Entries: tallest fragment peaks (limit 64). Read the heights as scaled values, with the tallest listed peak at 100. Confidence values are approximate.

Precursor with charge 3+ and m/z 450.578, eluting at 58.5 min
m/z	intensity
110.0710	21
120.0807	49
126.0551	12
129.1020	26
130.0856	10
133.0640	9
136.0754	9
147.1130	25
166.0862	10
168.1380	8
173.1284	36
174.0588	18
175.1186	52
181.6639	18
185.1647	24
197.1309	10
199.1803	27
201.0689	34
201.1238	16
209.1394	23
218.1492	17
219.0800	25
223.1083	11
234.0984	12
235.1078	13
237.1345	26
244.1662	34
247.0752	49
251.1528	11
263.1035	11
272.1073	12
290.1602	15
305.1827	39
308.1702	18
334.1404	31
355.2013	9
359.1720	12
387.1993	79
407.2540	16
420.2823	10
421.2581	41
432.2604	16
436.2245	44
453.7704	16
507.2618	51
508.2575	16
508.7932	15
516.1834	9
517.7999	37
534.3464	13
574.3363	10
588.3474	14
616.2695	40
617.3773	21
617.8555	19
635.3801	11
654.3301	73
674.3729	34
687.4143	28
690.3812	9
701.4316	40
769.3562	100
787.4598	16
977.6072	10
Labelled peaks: y1 = 175.1186; y3 = 387.1993; y5 = 616.2695; b2 = 237.1345; b3 = 308.1702; b4 = 421.2581; b5 = 534.3464; b6 = 635.3801; b3-18 = 290.1602; b6-18 = 617.3773; a2 = 209.1394; imm. H = 110.0710
Sequence: HVALITVNDPDR
Match confidence: 0.99
Elemental formula: C58H96N18O19
Cleavages seen: 8 of 11
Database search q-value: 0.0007
Stretches of unproven order: H1-V2, N8-D9, P10-D11
Another precursor seems to contribute: MDFAMSAK (2+, m/z 450.70): y1 = 147.1130; y2 = 218.1492; b2 = 247.0752; y3 = 305.1827; y4 = 436.2245; y5 = 507.2618; y6 = 654.3301; y7 = 769.3562

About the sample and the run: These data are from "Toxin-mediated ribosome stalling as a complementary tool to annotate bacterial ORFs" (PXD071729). The origin of the sample is Mycobacterium tuberculosis H37Rv. Enzymatic digestion was performed using trypsin. Measured on Orbitrap Eclipse.